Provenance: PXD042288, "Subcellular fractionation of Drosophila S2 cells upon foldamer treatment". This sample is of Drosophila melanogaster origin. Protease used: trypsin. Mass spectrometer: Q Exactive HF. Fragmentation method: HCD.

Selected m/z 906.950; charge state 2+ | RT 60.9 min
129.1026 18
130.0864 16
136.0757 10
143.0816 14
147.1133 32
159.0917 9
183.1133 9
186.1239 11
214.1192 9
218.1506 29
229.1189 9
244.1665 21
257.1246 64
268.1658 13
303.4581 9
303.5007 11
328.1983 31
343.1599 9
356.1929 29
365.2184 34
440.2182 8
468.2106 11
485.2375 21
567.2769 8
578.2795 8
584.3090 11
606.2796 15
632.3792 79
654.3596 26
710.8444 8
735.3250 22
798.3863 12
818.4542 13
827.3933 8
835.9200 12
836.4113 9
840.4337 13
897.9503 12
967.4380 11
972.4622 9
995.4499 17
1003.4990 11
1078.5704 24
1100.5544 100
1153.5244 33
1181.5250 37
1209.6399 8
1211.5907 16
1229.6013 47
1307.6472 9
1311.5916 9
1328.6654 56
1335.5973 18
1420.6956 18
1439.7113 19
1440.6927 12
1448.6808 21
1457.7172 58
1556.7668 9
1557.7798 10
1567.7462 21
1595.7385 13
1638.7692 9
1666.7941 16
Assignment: AANVEVEPYWPGLFAK with a sodium ion in place of a proton (+21.982 Da) (unlocalised) (0.90)
From protein: Large ribosomal subunit protein P1 (RpLP1, P08570) | Position in protein: 34-49 | Protein's organism: Drosophila melanogaster | Precursor neutral mass: 1811.885 Da
What each peak is: 147.1133 (y1); 218.1506 (y2); 365.2184 (y3); 632.3792 (y6); 818.4542 (y7); 1078.5704 (y9); 1229.6013 (y10); 1328.6654 (y11); 1457.7172 (y12); 1556.7668 (y13); 835.9200 (y14++); 143.0816 (b2); 257.1246 (b3); 356.1929 (b4); 485.2375 (b5); 584.3090 (b6); 735.3250 (b7); 995.4499 (b9); 1181.5250 (b10); 1335.5973 (b12); 1448.6808 (b13); 1595.7385 (b14); 1666.7941 (b15); 129.1026 (y1-H2O); 130.0864 (y1-NH3); 1211.5907 (y10-H2O); 1439.7113 (y12-H2O); 1440.6927 (y12-NH3); 827.3933 (y14-NH3++); 468.2106 (b5-NH3); 567.2769 (b6-NH3); 328.1983 (a4); 1153.5244 (a10); 1420.6956 (a13); 897.9503 (parent-H2O++); 186.1239 (internal-NV-CO); 214.1192 (internal-NV); 229.1189 (internal-VE); 268.1658 (internal-PGL); 343.1599 (internal-NVE); 136.0757 (Y immonium); 159.0917 (W immonium); 1557.7798 (y13 M+1)